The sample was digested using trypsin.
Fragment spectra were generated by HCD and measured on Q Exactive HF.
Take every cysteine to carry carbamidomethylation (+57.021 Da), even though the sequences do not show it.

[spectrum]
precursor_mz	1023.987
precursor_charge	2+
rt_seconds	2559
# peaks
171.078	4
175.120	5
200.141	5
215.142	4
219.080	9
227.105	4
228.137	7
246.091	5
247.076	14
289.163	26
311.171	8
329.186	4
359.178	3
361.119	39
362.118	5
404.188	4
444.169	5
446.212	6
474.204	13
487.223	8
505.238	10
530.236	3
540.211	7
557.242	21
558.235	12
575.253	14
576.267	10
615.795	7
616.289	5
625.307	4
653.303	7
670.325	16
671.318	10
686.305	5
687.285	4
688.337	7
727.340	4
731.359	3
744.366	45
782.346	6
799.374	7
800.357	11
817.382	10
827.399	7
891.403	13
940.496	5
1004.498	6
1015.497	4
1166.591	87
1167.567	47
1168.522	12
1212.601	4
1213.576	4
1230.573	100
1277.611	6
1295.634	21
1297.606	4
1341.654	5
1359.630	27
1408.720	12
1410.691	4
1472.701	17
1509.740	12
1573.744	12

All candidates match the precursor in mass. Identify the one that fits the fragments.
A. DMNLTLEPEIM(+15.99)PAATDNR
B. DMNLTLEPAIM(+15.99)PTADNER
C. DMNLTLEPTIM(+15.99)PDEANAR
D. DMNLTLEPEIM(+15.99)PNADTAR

A fits best. Matching b and y ions: 19 for A, 12 for B, 13 for C and 15 for D.

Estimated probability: 99%
Peak annotations:
175.12	y1
200.14	internal NL-CO
219.08	a2
227.11	internal EP
228.14	internal NL
246.09	internal MN
247.08	b2
289.16	y2
311.17	internal NLT-H2O
329.19	internal NLT
359.18	internal MNL
361.12	b3
404.19	y3
446.21	a4
474.20	b4
487.22	y4-H2O
505.24	y4
557.24	b5-H2O
575.25	b5
576.27	y5
615.80	y11^2
670.33	b6-H2O
671.32	b6-NH3
688.34	b6
727.34	y7-NH3
744.37	y7
799.37	b7-H2O
800.36	b7-NH3
817.38	b7
827.40	y8-CH4SO
891.40	y8
1004.50	y9
1166.59	y11-CH4SO
1230.57	y11
1295.63	y12-CH4SO
1359.63	y12
1408.72	y13-CH4SO
1472.70	y13
1573.74	y14